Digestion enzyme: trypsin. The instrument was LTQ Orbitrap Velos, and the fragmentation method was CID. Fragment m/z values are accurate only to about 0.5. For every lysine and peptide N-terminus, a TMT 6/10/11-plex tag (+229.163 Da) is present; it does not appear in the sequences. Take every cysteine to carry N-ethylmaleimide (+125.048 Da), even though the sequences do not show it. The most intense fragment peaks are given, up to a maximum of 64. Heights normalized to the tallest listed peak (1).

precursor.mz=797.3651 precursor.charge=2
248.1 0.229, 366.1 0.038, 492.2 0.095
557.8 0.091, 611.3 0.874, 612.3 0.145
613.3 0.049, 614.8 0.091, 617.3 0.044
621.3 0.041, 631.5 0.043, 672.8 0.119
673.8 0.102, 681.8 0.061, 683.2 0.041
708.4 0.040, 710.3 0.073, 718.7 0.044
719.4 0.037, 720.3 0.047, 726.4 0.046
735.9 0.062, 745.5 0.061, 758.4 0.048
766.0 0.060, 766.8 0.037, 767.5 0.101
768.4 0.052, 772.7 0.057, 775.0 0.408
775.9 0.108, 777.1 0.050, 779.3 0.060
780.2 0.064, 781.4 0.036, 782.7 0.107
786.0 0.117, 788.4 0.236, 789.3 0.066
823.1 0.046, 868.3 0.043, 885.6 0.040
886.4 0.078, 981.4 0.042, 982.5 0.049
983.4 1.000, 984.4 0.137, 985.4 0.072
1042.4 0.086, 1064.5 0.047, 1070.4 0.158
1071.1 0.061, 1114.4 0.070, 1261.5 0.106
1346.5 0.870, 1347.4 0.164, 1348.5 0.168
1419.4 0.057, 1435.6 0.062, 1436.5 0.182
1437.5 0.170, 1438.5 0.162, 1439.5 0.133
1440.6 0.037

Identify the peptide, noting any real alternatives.
CHWSDMFTGR (prob. 0.99)

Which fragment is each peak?
y5 611.3
y6 726.4
b4 868.3
b5 983.4
b5++ 492.2
b6 1114.4
b6++ 557.8
b7 1261.5
y6-H2O 708.4
y8-H2O 981.4
y8-NH3 982.5
precursor-H2O++ 788.4
y5 isotope 612.3
b5 isotope 984.4

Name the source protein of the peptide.
Ran GTPase-activating protein 1 (Rangap1, P46061), residues 82 to 91.

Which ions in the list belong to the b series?
b4, b5, b6 and b7.

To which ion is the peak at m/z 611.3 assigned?
It is y5 at m/z 611.3: the last 5 residues (MFTGR), charge 1+.